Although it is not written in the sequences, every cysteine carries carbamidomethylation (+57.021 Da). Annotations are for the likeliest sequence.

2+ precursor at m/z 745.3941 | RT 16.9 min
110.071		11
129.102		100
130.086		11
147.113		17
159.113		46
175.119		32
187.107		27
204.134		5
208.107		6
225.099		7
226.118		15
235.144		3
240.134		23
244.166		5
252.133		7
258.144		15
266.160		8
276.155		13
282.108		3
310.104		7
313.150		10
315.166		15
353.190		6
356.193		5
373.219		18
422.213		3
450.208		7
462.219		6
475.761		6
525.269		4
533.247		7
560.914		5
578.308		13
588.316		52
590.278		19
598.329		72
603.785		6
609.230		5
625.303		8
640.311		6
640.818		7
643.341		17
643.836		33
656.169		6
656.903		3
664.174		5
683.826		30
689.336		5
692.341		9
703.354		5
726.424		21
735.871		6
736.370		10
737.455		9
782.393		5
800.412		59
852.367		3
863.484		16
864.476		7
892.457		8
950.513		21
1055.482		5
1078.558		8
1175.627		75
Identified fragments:
  175.119 y(1)+
  373.219 y(3)+
  598.329 y(5)+
  726.424 y(6)+
  863.484 y(7)+
  950.513 y(8)+
  475.761 y(8)++
  1175.627 y(10)+
  588.316 y(10)++
  187.107 b(2)+
  315.166 b(3)+
  892.457 b(8)+
  356.193 y(3)-NH3+
  643.341 y(11)-H2O++
  643.836 y(11)-NH3++
  159.113 a(2)+
  225.099 internal SH
  226.118 internal QP
  266.160 internal HK
  313.150 internal PQS
  353.190 internal SHK
  450.208 internal PQSH
  110.071 H immonium
Top candidate: SVQPQSHKPQPTR 99%
Monoisotopic mass: 1488.7797 Da
Share of listed intensity explained: 53%
Protein's organism: Homo sapiens

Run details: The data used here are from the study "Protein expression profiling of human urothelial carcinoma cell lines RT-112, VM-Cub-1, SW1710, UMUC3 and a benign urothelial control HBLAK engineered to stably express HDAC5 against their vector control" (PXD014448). Derived from Homo sapiens. Sample conditions: strain: UM-UC-3; material: cultured cells; genotype: HDAC5 overexpression (lentiviral); health: urothelial carcinoma; medium: DMEM GlutaMAX with 10% fetal calf serum. The protein sample was treated with trypsin for digestion. Acquisition: HCD on Q Exactive.